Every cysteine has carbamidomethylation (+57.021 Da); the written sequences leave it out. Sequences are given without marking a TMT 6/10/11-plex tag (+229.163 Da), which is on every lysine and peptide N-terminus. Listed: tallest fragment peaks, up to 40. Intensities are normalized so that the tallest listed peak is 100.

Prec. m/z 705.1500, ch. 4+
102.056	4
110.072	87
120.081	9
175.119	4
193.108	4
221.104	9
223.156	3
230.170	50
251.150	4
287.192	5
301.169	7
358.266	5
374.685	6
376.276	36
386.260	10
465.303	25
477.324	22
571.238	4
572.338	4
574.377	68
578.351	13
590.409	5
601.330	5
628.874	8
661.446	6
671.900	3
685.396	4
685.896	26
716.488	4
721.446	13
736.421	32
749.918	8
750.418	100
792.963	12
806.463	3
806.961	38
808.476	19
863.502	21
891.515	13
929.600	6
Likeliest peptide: GVWKPETNEILHM[Oxidation]SFPTK (confidence 0.99)
Modifications: oxidation on M13
Elemental formula: C121[13C]12H208N27[15N]3O34S
Calculated monoisotopic mass: 2816.5504 Da
Cleavages seen: 15 of 17
Source protein: Trimeric intracellular cation channel type A (Tmem38a, Q3TMP8)
Residues: 171-188
Order not shown by the fragments: P5-E6, H12-M13
Fragment assignments: y1 +K = 376.276, y2 +T = 477.324, y3 +P = 574.377, y4 +F = 721.446, y5 +S = 808.476, b1 +G = 287.192, b2 +V = 386.260, b3 +W = 572.338, b4 +K = 929.600, b4++ = 465.303, b6++ +PE = 578.351, b7++ +T = 628.874, b8++ +N = 685.896, b9++ +E = 750.418, b10++ +I = 806.961, b11++ +L = 863.502, y6-CH4SO = 891.515, a2 = 358.266, int LH-CO = 223.156, int LH = 251.150, int PETNE = 571.238, immonium E = 102.056, immonium H = 110.072, immonium F = 120.081, cleaved tag = 230.170

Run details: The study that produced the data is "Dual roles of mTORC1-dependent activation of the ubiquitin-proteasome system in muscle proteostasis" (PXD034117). Taxonomy: Mus musculus. Recorded for this sample: material: skeletal muscle. The protein sample was treated with trypsin for digestion. The mass spectrometer used for acquisition was Q Exactive HF.